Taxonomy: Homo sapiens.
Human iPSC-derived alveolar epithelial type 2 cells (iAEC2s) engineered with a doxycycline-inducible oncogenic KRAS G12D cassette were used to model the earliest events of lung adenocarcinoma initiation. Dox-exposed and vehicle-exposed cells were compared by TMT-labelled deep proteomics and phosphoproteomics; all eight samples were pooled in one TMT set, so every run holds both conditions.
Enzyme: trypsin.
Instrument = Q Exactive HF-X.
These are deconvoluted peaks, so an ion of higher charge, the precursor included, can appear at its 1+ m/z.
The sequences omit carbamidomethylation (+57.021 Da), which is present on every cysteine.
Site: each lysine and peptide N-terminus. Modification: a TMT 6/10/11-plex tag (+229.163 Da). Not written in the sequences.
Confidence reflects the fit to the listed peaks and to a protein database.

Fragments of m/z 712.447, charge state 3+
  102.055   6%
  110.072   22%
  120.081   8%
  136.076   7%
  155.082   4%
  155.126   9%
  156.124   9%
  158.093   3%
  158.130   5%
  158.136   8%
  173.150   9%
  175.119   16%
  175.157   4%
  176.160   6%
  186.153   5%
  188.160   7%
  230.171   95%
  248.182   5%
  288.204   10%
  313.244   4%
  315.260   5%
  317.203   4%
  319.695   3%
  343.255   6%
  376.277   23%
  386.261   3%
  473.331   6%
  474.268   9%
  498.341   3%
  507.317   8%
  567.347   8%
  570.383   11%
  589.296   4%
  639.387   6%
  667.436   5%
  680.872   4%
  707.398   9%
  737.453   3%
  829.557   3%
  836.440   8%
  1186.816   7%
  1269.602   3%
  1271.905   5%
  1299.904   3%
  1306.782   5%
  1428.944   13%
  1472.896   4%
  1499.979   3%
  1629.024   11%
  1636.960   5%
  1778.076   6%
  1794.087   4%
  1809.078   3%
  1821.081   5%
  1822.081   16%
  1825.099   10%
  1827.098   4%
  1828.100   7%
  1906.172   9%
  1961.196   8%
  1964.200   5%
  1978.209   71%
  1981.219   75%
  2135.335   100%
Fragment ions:
m/z 2135.335: precursor
m/z 230.171: intact tag
m/z 376.277: y1
m/z 1428.944: b6
m/z 1629.024: b8
m/z 707.398: y4
m/z 836.440: y5
m/z 507.317: y2
m/z 1186.816: b4
m/z 343.255: b1
m/z 102.055: imm. E
m/z 1271.905: a5
m/z 1306.782: y7
m/z 315.260: a1
m/z 1499.979: b7
m/z 829.557: b3
m/z 1299.904: b5
Best candidate: LKEKLEAEMK, probability 90%
Calculated mass: 2134.3207 Da | Share of listed intensity explained: 41%